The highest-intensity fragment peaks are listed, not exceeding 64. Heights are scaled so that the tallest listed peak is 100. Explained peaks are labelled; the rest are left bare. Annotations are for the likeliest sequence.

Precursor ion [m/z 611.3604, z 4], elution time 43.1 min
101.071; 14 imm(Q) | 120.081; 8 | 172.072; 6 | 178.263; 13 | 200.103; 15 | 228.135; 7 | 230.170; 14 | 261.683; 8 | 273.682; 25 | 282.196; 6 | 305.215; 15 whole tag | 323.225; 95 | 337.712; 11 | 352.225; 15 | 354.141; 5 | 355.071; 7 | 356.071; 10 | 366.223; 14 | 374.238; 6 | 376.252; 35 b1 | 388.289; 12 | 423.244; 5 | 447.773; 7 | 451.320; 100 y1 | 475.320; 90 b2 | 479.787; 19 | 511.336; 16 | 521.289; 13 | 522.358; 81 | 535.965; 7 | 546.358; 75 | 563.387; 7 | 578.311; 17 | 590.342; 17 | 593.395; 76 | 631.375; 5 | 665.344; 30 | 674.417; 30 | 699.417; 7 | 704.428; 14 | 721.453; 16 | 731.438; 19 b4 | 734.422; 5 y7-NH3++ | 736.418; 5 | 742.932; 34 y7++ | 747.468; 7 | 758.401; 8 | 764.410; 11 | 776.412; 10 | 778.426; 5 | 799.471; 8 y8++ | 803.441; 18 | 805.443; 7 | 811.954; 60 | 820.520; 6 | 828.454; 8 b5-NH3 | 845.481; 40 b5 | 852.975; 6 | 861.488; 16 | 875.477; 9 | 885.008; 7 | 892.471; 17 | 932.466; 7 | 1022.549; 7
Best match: (tmtpro)-AVQQNLEETQNK(tmtpro)K(tmtpro), probability 75%

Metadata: This sample is of Mus musculus origin. The sample: material: heart. The proteins were cleaved with trypsin. The spectra come from Orbitrap Fusion Lumos, and fragmentation was by HCD.